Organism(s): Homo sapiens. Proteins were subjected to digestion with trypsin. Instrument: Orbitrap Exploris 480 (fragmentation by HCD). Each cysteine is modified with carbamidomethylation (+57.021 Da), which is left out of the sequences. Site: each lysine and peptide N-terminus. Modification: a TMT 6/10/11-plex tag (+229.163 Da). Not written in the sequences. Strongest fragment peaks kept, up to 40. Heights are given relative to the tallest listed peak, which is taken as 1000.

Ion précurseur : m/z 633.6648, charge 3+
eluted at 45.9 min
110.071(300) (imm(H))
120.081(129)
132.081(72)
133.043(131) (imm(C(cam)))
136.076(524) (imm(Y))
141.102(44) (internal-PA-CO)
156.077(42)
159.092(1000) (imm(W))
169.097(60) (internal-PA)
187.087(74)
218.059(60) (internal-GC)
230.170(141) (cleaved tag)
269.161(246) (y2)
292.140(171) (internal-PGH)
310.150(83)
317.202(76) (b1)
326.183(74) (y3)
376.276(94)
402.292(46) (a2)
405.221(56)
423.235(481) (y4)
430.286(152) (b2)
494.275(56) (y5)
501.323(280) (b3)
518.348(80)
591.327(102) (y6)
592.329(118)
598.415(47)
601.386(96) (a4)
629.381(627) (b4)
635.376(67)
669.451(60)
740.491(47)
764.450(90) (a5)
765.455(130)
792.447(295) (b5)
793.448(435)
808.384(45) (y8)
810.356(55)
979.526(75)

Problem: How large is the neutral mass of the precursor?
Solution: 1897.973 Da, i.e. (m/z − 1.00728) × 3.

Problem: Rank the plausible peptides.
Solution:
1. SIAQYWLGCPAPGHL [confident, 99%]

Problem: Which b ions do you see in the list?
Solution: b1, b2, b3, b4 and b5.

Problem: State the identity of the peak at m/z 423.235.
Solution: The m/z 423.235 peak is y4, meaning the last 4 residues (PGHL), charge 1+.

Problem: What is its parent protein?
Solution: Vitronectin (VTN, P04004), residues 464 to 478.

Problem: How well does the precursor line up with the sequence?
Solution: The error is +0.7 ppm, given a calculated m/z of 633.6643.